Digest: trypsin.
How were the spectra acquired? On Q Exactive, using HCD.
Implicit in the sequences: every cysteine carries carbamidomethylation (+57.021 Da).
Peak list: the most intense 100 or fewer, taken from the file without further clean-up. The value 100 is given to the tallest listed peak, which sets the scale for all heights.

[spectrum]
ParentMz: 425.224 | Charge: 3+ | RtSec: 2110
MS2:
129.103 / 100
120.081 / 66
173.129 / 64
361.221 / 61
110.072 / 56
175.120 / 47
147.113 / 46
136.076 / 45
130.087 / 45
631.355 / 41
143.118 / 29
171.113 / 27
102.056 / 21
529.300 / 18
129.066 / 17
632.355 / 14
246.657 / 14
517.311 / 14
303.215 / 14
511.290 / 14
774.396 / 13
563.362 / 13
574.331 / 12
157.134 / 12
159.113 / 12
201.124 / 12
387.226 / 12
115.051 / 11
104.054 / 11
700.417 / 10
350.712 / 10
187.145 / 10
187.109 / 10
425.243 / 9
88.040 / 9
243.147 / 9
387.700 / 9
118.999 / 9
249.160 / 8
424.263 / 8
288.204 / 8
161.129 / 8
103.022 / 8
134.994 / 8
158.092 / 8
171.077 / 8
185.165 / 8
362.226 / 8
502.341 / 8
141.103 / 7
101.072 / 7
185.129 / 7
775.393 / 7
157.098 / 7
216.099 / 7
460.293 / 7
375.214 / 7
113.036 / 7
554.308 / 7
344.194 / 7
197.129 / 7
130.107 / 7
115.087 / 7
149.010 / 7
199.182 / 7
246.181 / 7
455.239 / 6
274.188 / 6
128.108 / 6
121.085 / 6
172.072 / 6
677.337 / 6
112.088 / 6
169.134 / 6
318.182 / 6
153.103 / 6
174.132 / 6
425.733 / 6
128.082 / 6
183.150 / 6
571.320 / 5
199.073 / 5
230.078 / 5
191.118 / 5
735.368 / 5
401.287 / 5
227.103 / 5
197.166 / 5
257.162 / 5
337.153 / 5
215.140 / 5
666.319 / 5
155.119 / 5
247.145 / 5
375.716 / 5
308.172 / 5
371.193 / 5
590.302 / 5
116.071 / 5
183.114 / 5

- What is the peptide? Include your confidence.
  TNDGSVHGLFVK (99%)

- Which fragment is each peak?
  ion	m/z
y1	147.113
y2	246.181
y3^2	197.129
y5	563.362
y6	700.417
y6^2	350.712
b2	216.099
y1-18	129.103
y1-17	130.087
b2-17	199.073
internal HGL	308.172
internal GLF	318.182
internal HGLF	455.239
imm. D	88.040
imm. H	110.072
imm. F	120.081
imm. F iso1	121.085
y1-18 iso1	130.107
Probably mixed in: KLAESIGGGVSVR (3+), giving y1 175.120, y2 274.188, y3 361.221, y4 460.293, y5 517.311, b5 529.300, y6 574.331, y7 631.355